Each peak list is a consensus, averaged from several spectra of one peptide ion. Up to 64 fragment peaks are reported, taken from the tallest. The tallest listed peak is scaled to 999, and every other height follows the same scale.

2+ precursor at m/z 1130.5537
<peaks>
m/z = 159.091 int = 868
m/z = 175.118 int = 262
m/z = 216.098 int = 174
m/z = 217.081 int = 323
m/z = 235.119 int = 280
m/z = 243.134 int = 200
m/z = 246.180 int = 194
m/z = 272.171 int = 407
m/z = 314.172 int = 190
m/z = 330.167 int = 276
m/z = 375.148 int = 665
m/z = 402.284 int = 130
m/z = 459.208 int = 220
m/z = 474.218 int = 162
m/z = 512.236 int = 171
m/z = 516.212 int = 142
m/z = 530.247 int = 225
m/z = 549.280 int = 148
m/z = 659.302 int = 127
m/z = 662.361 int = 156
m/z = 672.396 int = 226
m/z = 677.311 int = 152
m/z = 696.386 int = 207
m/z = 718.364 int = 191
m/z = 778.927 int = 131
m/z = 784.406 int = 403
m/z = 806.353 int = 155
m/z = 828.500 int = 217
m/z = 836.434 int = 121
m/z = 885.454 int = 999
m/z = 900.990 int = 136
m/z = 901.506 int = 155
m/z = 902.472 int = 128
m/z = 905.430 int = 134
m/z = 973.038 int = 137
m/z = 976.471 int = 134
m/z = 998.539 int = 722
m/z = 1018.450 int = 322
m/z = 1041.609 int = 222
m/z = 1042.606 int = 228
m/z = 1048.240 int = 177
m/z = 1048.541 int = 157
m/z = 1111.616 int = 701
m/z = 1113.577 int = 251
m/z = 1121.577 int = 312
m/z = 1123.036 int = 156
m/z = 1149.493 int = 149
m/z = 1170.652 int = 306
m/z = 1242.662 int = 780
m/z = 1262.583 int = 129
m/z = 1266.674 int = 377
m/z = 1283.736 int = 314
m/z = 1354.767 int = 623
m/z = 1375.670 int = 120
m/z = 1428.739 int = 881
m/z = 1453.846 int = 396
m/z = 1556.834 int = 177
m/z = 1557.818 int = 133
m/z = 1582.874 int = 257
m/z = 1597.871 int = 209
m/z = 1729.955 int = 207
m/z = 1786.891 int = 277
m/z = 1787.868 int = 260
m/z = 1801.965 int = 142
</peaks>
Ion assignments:
175.12  y1+
272.17  y2+
784.41  y7+
885.45  y8+
998.54  y9+
1111.62  y10+
1242.66  y11+
1428.74  y12+
1556.83  y13+
778.93  y13++
836.43  y14++
1786.89  y15+
375.15  b3+
474.22  b4+
1018.45  b8+
1149.49  b9+
1262.58  b10+
1375.67  b11+
516.21  WVDD internal
159.09  immonium W
1557.82  y13+ M+1
1787.87  y15+ M+1
Best match: GMWVDDKWMLITGNNLNPR
Reliability: 0.99
PTMs: none; Explained intensity: 49%; Taxon: Escherichia coli; Stretches of unproven order: G1-W3, G13-N17

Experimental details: The analysed material came from Escherichia coli. Which fragmentation method? HCD.